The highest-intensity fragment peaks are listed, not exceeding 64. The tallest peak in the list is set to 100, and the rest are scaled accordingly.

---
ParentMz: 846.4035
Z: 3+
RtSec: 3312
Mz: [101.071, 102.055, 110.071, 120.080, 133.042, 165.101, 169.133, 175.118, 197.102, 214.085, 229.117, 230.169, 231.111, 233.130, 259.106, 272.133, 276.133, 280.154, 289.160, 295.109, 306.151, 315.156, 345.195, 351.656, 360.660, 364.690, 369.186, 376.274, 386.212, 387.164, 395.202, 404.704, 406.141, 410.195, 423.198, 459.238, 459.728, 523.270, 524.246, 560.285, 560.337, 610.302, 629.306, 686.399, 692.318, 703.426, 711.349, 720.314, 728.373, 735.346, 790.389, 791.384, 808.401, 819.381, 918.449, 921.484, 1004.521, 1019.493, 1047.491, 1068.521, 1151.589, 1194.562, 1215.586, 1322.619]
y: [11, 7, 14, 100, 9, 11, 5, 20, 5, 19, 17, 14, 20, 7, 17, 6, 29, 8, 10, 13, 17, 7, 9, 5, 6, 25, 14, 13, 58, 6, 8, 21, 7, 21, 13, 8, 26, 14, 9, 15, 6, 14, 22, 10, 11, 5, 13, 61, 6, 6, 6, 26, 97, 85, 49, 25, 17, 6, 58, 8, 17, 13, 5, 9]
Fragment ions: 101.071 imm(Q), 102.055 imm(E), 110.071 imm(H), 120.080 imm(F), 133.042 imm(C(cam)), 175.118 y1, 229.117 internal VE, 230.169 cleaved tag, 272.133 y2-NH3, 276.133 internal FQ, 289.160 y2, 295.109 internal FM[Oxidation], 345.195 b1, 369.186 y3-NH3, 386.212 y3, 404.704 y7++, 423.198 internal FQF, 459.238 b2, 523.270 y4, 560.285 b3, 610.302 y5, 692.318 a4, 711.349 y6, 720.314 b4, 790.389 y7-H2O, 791.384 a5, 808.401 y7, 819.381 b5, 918.449 b6, 921.484 y8, 1004.521 y9-CH4SO, 1019.493 a7, 1047.491 b7, 1068.521 y9, 1151.589 y10-CH4SO, 1194.562 b8, 1215.586 y10, 1322.619 b9
Call: [TMT6plex]-DNTC[Carbamidomethyl]VVEFQFM[Oxidation]LPTSHPNR
Probability correct: 99%
Formula: C107[13C]4H170N29[15N]O34S2 | Share of listed intensity explained: 76% | Backbone bonds with an ion: 18 of 18 | Protein match: Acetyl-CoA carboxylase 1 (Acaca, Q5SWU9) | Protein's organism: Mus musculus | Measured neutral mass: 2536.189 Da | Stretches of unproven order: none

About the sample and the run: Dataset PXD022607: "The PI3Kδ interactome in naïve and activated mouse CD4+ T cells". Sample origin: Mus musculus. Sample details: material: CD4+ T cell blasts; extract: streptavidin affinity purification; mixed: p110δ-AviTag vs control pull-down, unstimulated vs TCR-stimulated. enzyme=trypsin. Fragmentation: HCD; instrument: Q Exactive Plus.